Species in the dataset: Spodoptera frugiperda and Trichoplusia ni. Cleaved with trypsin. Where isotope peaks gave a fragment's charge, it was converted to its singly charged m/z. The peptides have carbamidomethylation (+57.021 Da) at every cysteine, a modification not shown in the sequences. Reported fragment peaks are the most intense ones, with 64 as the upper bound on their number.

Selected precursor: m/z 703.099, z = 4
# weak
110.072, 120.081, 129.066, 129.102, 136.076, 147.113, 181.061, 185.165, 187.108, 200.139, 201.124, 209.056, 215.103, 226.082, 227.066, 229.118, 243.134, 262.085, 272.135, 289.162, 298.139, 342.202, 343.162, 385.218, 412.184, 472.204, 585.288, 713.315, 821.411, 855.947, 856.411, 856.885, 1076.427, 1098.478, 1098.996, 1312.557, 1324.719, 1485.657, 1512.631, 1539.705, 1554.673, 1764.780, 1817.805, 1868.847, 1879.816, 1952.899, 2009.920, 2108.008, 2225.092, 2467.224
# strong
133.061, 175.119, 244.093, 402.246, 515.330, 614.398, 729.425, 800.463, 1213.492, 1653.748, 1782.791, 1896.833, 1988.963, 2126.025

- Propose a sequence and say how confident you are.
  1) DQVELVHYDDRDPEANLADVLLNR | confident, 99%

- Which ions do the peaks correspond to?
  729.425  y6
1896.833  b16
515.330  y4
244.093  b2
402.246  y3
614.398  y5
800.463  y7
2126.025  y18
1782.791  b15
1988.963  y17
175.119  y1
229.118  int VE
227.066  b2-NH3
110.072  imm(H)
272.135  y2-NH3
289.162  y2
1764.780  b15-H2O
342.202  int VEL
472.204  b4
1485.657  b12
1879.816  b16-NH3
343.162  b3
585.288  b5
187.108  int DV-CO
226.082  b2-H2O
412.184  int PEAN
1324.719  y12
215.103  int DV
2009.920  b17
385.218  y3-NH3
298.139  int PEA
136.076  imm(Y)
2225.092  y19
855.947  y15(2+)
243.134  int EL
201.124  int VE-CO
2108.008  y18-H2O
1868.847  a16
821.411  b7
2467.224  y21

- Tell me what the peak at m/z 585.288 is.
  That peak, m/z 585.288, is b5: the first 5 residues (DQVEL), charge 1+.